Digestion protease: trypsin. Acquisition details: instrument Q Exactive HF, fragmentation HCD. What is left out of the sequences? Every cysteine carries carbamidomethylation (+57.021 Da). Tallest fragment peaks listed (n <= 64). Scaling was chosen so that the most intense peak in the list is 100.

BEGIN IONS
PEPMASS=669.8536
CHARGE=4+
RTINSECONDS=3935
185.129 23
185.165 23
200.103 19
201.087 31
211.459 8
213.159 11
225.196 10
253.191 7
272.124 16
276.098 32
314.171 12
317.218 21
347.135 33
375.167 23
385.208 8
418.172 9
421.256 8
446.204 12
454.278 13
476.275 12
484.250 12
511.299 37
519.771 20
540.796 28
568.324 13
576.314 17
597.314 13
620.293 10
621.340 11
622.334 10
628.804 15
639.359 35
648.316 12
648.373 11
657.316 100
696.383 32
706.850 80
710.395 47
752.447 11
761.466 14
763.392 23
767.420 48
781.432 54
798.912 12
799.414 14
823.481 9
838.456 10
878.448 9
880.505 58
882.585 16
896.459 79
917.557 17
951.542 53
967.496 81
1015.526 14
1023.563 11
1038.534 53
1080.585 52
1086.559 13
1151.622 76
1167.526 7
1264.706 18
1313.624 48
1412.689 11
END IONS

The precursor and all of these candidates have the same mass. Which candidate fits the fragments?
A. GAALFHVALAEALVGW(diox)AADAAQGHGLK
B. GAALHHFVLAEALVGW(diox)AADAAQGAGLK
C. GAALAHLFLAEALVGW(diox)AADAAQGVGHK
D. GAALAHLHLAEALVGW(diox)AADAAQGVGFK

(A)
The b and y ions that match come to 30 for A, 2 for B, 4 for C and 1 for D.

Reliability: 90%
Ions assigned: [(317.218, "y3"), (454.278, "y4"), (511.299, "y5"), (639.359, "y6"), (710.395, "y7"), (781.432, "y8"), (896.459, "y9"), (967.496, "y10"), (484.250, "y10^2"), (1038.534, "y11"), (519.771, "y11^2"), (628.804, "y12^2"), (1313.624, "y13"), (657.316, "y13^2"), (1412.689, "y14"), (706.850, "y14^2"), (763.392, "y15^2"), (798.912, "y16^2"), (200.103, "b3"), (597.314, "b6"), (696.383, "b7"), (767.420, "b8"), (880.505, "b9"), (951.542, "b10"), (476.275, "b10^2"), (1080.585, "b11"), (540.796, "b11^2"), (1151.622, "b12"), (576.314, "b12^2"), (1264.706, "b13"), (622.334, "y6-NH3"), (878.448, "y9-H2O"), (620.293, "y12-NH3^2"), (648.316, "y13-H2O^2"), (185.129, "internal AL"), (185.165, "internal LV-CO"), (201.087, "internal AE"), (213.159, "internal LV"), (272.124, "internal AEA"), (276.098, "internal GW(diox)"), (314.171, "internal LAE"), (347.135, "internal GW(diox)A"), (375.167, "internal VGW(diox)"), (385.208, "internal ALAE"), (418.172, "internal GW(diox)AA"), (421.256, "internal HVAL"), (446.204, "internal VGW(diox)A"), (799.414, "y16^2 isotope")]